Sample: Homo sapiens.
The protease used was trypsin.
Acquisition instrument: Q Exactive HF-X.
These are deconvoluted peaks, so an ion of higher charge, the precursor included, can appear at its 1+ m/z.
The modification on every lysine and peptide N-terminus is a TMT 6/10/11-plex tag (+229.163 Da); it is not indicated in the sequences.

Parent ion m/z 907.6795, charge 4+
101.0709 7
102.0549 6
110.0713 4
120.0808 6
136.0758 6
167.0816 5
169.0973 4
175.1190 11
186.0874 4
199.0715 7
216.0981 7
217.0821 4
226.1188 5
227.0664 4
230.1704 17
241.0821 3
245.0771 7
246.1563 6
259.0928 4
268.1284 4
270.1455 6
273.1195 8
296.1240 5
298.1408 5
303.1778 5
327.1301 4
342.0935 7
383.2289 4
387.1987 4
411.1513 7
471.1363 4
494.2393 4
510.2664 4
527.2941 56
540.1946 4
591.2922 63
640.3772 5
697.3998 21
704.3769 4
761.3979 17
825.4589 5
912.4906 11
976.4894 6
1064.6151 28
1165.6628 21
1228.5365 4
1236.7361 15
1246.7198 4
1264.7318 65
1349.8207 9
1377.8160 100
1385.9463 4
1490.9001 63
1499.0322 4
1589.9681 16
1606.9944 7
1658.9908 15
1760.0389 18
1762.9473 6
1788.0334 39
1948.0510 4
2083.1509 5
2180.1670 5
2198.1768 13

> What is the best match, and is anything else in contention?
TFNKDTVIIVS[+79.9663]EPS[+79.9663]EDEESQGLPTM[+15.9949]AR - probable; else TFNKDTVIIVS[+79.9663]EPSEDEES[+79.9663]QGLPTM[+15.9949]AR - unlikely
Localization is not certain.

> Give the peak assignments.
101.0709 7 Q immonium
102.0549 6 E immonium
110.0713 4 ?
120.0808 6 F immonium
136.0758 6 ?
167.0816 5 ?
169.0973 4 ?
175.1190 11 y1+
186.0874 4 internal QG
199.0715 7 internal DT-H2O
216.0981 7 internal SQ
217.0821 4 internal DT
226.1188 5 ?
227.0664 4 internal ED-H2O
230.1704 17 tag ion
241.0821 3 internal EE-H2O
245.0771 7 internal ED
246.1563 6 y2+
259.0928 4 internal EE
268.1284 4 ?
270.1455 6 ?
273.1195 8 internal SQG
296.1240 5 ?
298.1408 5 ?
303.1778 5 ?
327.1301 4 ?
342.0935 7 ?
383.2289 4 ?
387.1987 4 ?
411.1513 7 ?
471.1363 4 ?
494.2393 4 y4+
510.2664 4 ?
527.2941 56 y5-CH4SO+
540.1946 4 ?
591.2922 63 y5+
640.3772 5 y6-CH4SO+
697.3998 21 y7-CH4SO+
704.3769 4 y6+
761.3979 17 y7+
825.4589 5 y8-CH4SO+
912.4906 11 y9-CH4SO+
976.4894 6 y9+
1064.6151 28 b5+
1165.6628 21 b6+
1228.5365 4 ?
1236.7361 15 a7+
1246.7198 4 b7-H2O+
1264.7318 65 b7+
1349.8207 9 a8+
1377.8160 100 b8+
1385.9463 4 ?
1490.9001 63 b9+
1499.0322 4 ?
1589.9681 16 b10+
1606.9944 7 ?
1658.9908 15 b11-H3PO4+
1760.0389 18 ?
1762.9473 6 ?
1788.0334 39 b12-H3PO4+
1948.0510 4 ?
2083.1509 5 ?
2180.1670 5 ?
2198.1768 13 ?